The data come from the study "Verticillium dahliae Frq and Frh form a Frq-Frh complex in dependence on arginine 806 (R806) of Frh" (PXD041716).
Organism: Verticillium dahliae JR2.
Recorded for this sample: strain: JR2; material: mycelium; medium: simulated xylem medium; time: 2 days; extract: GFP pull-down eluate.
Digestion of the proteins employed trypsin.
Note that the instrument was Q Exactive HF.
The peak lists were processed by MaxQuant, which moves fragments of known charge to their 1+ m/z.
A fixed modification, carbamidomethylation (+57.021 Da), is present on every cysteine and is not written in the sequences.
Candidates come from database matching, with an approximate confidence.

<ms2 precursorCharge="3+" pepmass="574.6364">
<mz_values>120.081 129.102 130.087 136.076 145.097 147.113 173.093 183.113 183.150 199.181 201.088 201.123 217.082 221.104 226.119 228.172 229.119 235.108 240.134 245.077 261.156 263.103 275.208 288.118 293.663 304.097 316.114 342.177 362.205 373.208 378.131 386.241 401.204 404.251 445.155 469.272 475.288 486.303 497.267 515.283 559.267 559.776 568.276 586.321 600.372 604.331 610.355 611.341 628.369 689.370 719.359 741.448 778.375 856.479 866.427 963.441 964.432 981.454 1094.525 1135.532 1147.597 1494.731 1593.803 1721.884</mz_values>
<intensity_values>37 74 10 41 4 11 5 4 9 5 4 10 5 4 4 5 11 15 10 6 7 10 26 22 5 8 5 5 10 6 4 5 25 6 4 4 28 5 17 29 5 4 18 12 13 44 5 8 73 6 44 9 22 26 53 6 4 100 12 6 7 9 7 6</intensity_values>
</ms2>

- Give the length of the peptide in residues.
  Number of residues: 15.

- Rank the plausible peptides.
  KVTADLIDFDEAEKK [firm]

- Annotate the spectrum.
  120.081 immonium F; 129.102 y1-H2O; 130.087 y1-NH3; 145.097 internal TA-CO; 147.113 y1; 173.093 internal TA; 183.113 internal VT-H2O; 201.088 internal EA; 201.123 internal VT; 217.082 internal DE-CO; 228.172 b2; 229.119 internal DL; 235.108 internal DF-CO; 245.077 internal DE; 263.103 internal DF; 275.208 y2; 288.118 internal TAD; 293.663 y5-H2O 2+; 316.114 internal DEA; 378.131 internal DFD; 386.241 y3-H2O; 401.204 internal TADL; 404.251 y3; 445.155 internal DEAE; 475.288 y4; 515.283 b5; 586.321 y5-H2O; 600.372 a6; 604.331 y5; 610.355 b6-H2O; 611.341 b6-NH3; 628.369 b6; 719.359 y6; 741.448 b7; 856.479 b8; 866.427 y7; 963.441 y8-H2O; 964.432 y8-NH3; 981.454 y8; 1494.731 y13; 1593.803 y14

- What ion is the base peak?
  The ion y8 accounts for m/z 981.454: the last 8 residues (DFDEAEKK), charge 1+.

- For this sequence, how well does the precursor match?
  Since the calculated m/z is 574.6367, the error works out to -0.6 ppm.